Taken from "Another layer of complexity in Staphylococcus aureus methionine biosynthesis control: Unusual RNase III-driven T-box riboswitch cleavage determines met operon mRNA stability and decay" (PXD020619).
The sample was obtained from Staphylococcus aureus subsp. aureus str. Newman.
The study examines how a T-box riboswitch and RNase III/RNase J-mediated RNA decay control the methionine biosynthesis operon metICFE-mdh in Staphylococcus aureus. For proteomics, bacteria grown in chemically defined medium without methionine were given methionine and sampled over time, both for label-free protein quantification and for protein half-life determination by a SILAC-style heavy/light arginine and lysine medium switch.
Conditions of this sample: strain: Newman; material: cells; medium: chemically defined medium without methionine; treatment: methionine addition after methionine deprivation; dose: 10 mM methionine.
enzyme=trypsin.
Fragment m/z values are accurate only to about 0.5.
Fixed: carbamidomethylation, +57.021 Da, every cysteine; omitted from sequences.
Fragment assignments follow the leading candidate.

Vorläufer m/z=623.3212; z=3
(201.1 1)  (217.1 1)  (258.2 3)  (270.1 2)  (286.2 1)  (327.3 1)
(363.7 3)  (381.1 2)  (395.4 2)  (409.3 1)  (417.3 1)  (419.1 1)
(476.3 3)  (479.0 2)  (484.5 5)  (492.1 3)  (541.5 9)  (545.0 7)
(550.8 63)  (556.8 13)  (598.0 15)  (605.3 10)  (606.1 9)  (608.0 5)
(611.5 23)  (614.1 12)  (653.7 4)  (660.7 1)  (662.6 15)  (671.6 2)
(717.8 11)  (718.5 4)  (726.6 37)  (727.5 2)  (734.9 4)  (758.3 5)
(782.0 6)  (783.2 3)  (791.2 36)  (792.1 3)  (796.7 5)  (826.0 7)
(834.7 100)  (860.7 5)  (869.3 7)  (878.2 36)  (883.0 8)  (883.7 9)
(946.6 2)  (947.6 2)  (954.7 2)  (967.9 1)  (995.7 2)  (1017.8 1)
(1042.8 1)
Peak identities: 270.1 = b3-H2O, 363.7 = y7^2+, 476.3 = y5, 484.5 = y9^2+, 541.5 = y10^2+, 550.8 = y15-H2O^3+, 556.8 = y15^3+, 598.0 = y11^2+, 662.6 = y12^2+, 717.8 = y13-H2O^2+ or y13-NH3^2+, 726.6 = y13^2+ or y7, 782.0 = y14-H2O^2+, 791.2 = y14^2+, 834.7 = y15^2+, 878.2 = y16^2+
Candidate peptides:
- LSSEQELNIQHLANGSK [secure]
Chemical formula: C78H130N24O29 | Monoisotopic mass: 1866.9436 Da | Precursor mass error: -1.0 ppm | Share of listed intensity explained: 68% | Cleavages seen: 9 of 16 | Protein match: Putative cysteine ligase BshC (bshC, A6QG77) | Precursor neutral mass: 1866.942 Da